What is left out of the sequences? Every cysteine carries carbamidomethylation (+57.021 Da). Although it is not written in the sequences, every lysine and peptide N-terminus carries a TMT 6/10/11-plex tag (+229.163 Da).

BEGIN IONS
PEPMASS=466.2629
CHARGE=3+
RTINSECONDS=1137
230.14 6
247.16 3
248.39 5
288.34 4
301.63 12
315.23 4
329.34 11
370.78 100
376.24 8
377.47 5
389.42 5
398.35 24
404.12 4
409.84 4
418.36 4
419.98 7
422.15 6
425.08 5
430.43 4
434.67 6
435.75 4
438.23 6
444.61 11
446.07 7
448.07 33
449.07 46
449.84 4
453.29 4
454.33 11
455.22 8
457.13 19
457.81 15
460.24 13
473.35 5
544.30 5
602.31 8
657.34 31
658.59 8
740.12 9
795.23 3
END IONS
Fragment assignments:
  301.63 y(5)++
  658.59 y(6)
  398.35 y(7)++
  473.35 b(2)
  602.31 b(3)
Proposed peptide: ENEHGIVLTR (prob. 95%)
Matched intensity: 12%
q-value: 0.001
Organism: Homo sapiens
Measured neutral mass: 1395.767 Da

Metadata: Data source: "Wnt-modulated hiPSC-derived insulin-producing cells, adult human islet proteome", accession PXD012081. The sample was prepared from Homo sapiens. Sample conditions: run type: fraction series; material: hiPSC-derived pancreatic endocrine cells and adult pancreatic islets (mixed in TMT pool); extract: basic pH reversed-phase peptide fraction. Protease used: trypsin. Note that the data were acquired on Orbitrap Fusion with CID fragmentation. Low-resolution MS/MS; allow 0.5 m/z on fragment masses.